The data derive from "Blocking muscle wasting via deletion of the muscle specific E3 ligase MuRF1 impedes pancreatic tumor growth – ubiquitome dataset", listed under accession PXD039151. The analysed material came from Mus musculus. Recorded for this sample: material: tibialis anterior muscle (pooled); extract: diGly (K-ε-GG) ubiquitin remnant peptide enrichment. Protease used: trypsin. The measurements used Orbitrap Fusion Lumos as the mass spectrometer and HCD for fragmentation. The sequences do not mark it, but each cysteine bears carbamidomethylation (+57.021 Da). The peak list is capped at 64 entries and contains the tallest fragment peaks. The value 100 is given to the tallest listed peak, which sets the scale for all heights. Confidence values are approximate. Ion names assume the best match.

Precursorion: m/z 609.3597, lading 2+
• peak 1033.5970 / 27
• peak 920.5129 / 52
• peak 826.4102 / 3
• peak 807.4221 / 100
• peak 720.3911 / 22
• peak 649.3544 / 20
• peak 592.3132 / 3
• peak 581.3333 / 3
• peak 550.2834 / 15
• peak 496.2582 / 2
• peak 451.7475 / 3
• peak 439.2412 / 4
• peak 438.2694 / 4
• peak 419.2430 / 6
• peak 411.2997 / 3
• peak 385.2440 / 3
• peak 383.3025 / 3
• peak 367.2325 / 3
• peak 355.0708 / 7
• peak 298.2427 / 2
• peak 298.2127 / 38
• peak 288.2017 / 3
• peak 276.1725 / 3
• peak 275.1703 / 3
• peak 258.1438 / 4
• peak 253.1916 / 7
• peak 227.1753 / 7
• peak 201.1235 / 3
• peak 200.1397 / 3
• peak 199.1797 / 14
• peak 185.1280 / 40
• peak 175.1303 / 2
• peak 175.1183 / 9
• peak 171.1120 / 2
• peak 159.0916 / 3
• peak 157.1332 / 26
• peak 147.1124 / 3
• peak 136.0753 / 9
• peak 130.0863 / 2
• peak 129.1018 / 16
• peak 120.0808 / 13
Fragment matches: 157.13 a2 | 171.11 int AV | 175.12 y1 | 185.13 b2 | 199.18 int LL-CO | 201.12 int LS | 227.18 int LL | 258.14 int SAV | 288.20 y2 | 298.21 b3 | 383.30 a4 | 385.24 int LLSA | 411.30 b4 | 419.24 y3 | 451.75 y8-H2O²⁺ | 550.28 y4 | 649.35 y5 | 720.39 y6 | 807.42 y7 | 920.51 y8 | 1033.60 y9
Assignment: ALLLSAVMMLR (high)
PTMs: none; Elemental formula: C54H100N14O13S2; Monoisotopic mass: 1216.7036 Da; Mass error: +1.0 ppm; Explained intensity: 81%; Cleavages seen: 9 of 10; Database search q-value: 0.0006; Taxon: Mus musculus; Peptide ends: one end was not made by the enzyme; Stretches of unproven order: A1-L2